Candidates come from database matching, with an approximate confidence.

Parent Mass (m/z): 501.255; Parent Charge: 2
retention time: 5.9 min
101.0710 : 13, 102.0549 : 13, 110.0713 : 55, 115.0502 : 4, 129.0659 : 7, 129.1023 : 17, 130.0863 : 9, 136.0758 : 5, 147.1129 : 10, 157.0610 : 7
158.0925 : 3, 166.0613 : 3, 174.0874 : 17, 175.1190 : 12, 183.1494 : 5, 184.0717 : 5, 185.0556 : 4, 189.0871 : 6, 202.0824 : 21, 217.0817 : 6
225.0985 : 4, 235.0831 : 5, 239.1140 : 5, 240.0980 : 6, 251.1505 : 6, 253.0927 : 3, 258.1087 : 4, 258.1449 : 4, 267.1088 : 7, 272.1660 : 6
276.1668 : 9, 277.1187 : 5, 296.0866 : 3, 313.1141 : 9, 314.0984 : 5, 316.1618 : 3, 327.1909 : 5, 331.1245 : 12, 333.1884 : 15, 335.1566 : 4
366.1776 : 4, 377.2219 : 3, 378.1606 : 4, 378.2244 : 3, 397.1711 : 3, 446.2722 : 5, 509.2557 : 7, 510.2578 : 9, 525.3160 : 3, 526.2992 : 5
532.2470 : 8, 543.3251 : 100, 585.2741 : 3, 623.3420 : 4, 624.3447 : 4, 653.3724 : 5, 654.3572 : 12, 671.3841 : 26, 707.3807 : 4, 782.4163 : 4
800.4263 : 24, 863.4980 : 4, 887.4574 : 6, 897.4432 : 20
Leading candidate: NSEQPIGTR
Certainty: 0.99
Alternative assignments: n/a
Mods: none
Formula: C40H68N14O16
Calculated monoisotopic mass: 1000.4938 Da
Share of listed intensity explained: 60%
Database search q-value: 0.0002
Precursor neutral mass: 1000.495 Da
Cleavage: one end was not made by the enzyme
Fragment matches:
101.0710 : 13 <immonium Q>, 102.0549 : 13 <immonium E>, 110.0713 : 55 <?>, 115.0502 : 4 <?>, 129.0659 : 7 <?>, 129.1023 : 17 <?>, 130.0863 : 9 <?>, 136.0758 : 5 <?>, 147.1129 : 10 <?>, 157.0610 : 7 <?>
158.0925 : 3 <y1-17>, 166.0613 : 3 <?>, 174.0874 : 17 <a2>, 175.1190 : 12 <y1>, 183.1494 : 5 <?>, 184.0717 : 5 <b2-18>, 185.0556 : 4 <b2-17>, 189.0871 : 6 <int SE-28>, 202.0824 : 21 <b2>, 217.0817 : 6 <int SE>
225.0985 : 4 <?>, 235.0831 : 5 <?>, 239.1140 : 5 <?>, 240.0980 : 6 <int EQ-18>, 251.1505 : 6 <?>, 253.0927 : 3 <?>, 258.1087 : 4 <int EQ>, 258.1449 : 4 <?>, 267.1088 : 7 <?>, 272.1660 : 6 <y5^2>
276.1668 : 9 <y2>, 277.1187 : 5 <?>, 296.0866 : 3 <?>, 313.1141 : 9 <b3-18>, 314.0984 : 5 <b3-17>, 316.1618 : 3 <y3-17>, 327.1909 : 5 <y6-18^2>, 331.1245 : 12 <b3>, 333.1884 : 15 <y3>, 335.1566 : 4 <?>
366.1776 : 4 <?>, 377.2219 : 3 <?>, 378.1606 : 4 <?>, 378.2244 : 3 <?>, 397.1711 : 3 <?>, 446.2722 : 5 <y4>, 509.2557 : 7 <?>, 510.2578 : 9 <?>, 525.3160 : 3 <y5-18>, 526.2992 : 5 <y5-17>
532.2470 : 8 <?>, 543.3251 : 100 <y5>, 585.2741 : 3 <?>, 623.3420 : 4 <?>, 624.3447 : 4 <?>, 653.3724 : 5 <y6-18>, 654.3572 : 12 <y6-17>, 671.3841 : 26 <y6>, 707.3807 : 4 <?>, 782.4163 : 4 <y7-18>
800.4263 : 24 <y7>, 863.4980 : 4 <?>, 887.4574 : 6 <y8>, 897.4432 : 20 <?>

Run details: The enzyme used for digestion was trypsin. These are HCD spectra.